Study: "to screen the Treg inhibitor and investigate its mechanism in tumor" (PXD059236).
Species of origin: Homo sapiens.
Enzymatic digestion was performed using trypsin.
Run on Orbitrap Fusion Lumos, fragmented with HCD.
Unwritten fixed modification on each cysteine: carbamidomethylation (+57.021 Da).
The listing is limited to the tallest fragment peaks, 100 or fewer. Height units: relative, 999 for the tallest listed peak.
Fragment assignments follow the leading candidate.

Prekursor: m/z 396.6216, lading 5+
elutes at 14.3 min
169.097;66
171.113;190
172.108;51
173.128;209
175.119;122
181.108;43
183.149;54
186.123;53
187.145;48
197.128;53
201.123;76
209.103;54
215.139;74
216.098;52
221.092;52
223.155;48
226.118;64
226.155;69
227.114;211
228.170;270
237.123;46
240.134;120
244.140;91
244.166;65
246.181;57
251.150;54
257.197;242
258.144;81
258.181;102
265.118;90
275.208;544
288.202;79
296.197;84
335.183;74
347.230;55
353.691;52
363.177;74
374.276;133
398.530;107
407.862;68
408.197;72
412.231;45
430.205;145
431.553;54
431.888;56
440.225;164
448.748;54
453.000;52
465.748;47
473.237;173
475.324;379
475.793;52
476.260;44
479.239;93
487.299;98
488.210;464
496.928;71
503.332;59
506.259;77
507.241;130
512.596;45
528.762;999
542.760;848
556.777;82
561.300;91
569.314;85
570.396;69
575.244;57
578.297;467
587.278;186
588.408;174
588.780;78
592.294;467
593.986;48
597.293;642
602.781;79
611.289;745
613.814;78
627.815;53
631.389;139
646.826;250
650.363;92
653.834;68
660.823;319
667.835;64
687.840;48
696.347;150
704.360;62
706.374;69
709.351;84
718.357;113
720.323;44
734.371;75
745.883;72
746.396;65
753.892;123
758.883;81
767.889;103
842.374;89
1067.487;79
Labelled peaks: 275.21 y2 +KK; 374.28 y3 +V; 475.32 y4 +T; 588.41 y5 +L; 475.79 y9++; 171.11 b2 +AV; 258.14 b3 +S; 592.29 b11++; 627.82 b12++ +A; 696.35 b13++ +H; 257.20 y2-H2O; 258.18 y2-NH3; 570.40 y5-H2O; 240.13 b3-H2O
Match: AVSREDSQRPGAHLTVKK
Chance of being right: 0.99
Share of listed intensity explained: 20%